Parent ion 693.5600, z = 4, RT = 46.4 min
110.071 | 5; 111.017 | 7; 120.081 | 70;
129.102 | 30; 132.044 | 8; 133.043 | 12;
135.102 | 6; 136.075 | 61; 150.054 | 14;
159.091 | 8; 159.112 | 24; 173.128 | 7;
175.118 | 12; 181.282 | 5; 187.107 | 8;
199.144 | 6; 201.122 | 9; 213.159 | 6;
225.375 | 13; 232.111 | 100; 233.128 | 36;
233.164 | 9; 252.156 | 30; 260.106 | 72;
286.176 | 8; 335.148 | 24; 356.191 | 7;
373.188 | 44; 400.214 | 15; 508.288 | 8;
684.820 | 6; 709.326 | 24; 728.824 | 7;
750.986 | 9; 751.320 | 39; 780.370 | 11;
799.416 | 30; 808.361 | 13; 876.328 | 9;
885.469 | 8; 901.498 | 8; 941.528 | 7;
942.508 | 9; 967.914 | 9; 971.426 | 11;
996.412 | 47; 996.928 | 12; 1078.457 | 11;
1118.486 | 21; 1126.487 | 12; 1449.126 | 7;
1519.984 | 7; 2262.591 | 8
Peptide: C[Carbamidomethyl]VLFPYGGC[Carbamidomethyl]QGN[Deamidated]GNKFYSEKEC[Carbamidomethyl]R
Estimated confidence: 70%
Next best: C[Carbamidomethyl]VLFPYGGC[Carbamidomethyl]Q[Deamidated]GNGNKFYSEKEC[Carbamidomethyl]R [10%]; C[Carbamidomethyl]VLFPYGGC[Carbamidomethyl]QGNGNKFYSEKEC[Carbamidomethyl]R as its M+1 isotope [10%]
Observed mass: 2770.211 Da
Assignments (best match):
175.12 → y1
335.15 → y2
808.36 → y6
971.43 → y7
1118.49 → y8
709.33 → y11^2
967.91 → y16^2
996.41 → y17^2
1126.49 → y19^2
751.32 → y19^3
260.11 → b2
373.19 → b3
780.37 → b6
133.04 → a1
232.11 → a2
213.16 → internal VL
120.08 → F immonium
136.08 → Y immonium

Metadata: The sample was sourced from Homo sapiens. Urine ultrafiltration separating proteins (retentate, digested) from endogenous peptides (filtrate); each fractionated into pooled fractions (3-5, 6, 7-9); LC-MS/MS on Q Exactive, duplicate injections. Sample details: material: urine; clinical group: healthy; extract: protein fraction (ultrafiltration retentate, digested); fraction: fraction 7-9; method: LC-MS/MS, Q Exactive. Fragment ions were generated by HCD.